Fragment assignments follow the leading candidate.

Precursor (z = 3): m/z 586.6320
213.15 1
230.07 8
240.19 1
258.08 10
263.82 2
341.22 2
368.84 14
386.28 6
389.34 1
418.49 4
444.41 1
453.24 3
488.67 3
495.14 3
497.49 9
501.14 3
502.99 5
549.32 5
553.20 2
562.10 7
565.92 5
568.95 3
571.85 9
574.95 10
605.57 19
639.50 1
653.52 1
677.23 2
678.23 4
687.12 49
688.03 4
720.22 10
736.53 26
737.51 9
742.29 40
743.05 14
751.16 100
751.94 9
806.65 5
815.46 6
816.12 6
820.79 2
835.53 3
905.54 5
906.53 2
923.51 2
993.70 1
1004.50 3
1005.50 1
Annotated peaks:
| m/z | ion |
|---|---|
| 736.53 | y6 |
| 368.84 | y6^2 |
| 835.53 | y7 +V |
| 418.49 | y7^2 |
| 993.70 | y9 +GT |
| 497.49 | y9^2 |
| 562.10 | y10^2 +E |
| 605.57 | y11^2 +S |
| 687.12 | y12^2 +Y |
| 751.16 | y13^2 +Q |
| 501.14 | y13^3 |
| 815.46 | y14^2 +E |
| 258.08 | b2 +(cam)-AE |
| 386.28 | b3 +Q |
| 549.32 | b4 +Y |
| 923.51 | b8 |
| 806.65 | y14-18^2 |
| 453.24 | b8-18^2 |
| 1004.50 | b9-18 |
| 502.99 | b9-18^2 |
| 230.07 | a2 |
| 737.51 | y6+i |
Proposed peptide: (cam)-AEQYSEGTVPLHTLR
How sure: fair
Neutral mass: 1756.874 Da

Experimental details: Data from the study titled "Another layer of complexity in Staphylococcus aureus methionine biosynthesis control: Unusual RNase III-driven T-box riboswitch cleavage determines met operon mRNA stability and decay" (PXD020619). The sample was taken from Staphylococcus aureus subsp. aureus str. Newman. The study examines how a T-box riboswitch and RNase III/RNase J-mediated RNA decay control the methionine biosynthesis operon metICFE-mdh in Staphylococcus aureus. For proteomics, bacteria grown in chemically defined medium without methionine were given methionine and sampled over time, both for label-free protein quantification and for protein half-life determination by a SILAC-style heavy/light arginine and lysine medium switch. Recorded for this sample: strain: Newman; material: cells; medium: chemically defined medium without methionine; treatment: methionine addition after methionine deprivation; dose: 10 mM methionine. Peptides were generated by digestion with trypsin. Fragments were measured at unit resolution, so match them within 0.5 m/z.